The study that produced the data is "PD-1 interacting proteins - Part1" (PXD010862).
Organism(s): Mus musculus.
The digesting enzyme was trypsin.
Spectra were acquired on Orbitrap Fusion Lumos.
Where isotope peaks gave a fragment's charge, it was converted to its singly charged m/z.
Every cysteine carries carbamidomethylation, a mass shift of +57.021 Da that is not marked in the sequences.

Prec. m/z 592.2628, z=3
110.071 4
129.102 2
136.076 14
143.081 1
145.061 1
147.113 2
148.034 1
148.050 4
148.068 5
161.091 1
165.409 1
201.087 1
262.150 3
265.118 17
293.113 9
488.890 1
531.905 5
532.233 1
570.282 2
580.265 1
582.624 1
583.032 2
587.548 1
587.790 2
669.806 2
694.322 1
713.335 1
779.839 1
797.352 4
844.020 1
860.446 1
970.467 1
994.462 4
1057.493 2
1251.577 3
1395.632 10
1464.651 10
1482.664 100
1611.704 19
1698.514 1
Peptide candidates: {"YESGSGHSSGLGHQESR": "99%"}
Molecular formula: C71H107N25O29
Monoisotopic mass: 1773.7667 Da
Mass error: -0.0 ppm
Intensity explained: 81%
Backbone bonds with an ion: 9 of 16
Source protein: Hornerin (HRNR, Q86YZ3)
Residues: 574-590
Fragment matches:
262.150	y2
713.335	y6
970.467	y9
1057.493	y10
1251.577	y12
669.806	y13++
1395.632	y14
1482.664	y15
1611.704	y16
293.113	b2
1464.651	y15-H2O
797.352	y16-H2O++
265.118	a2
145.061	int SG
110.071	immonium H
136.076	immonium Y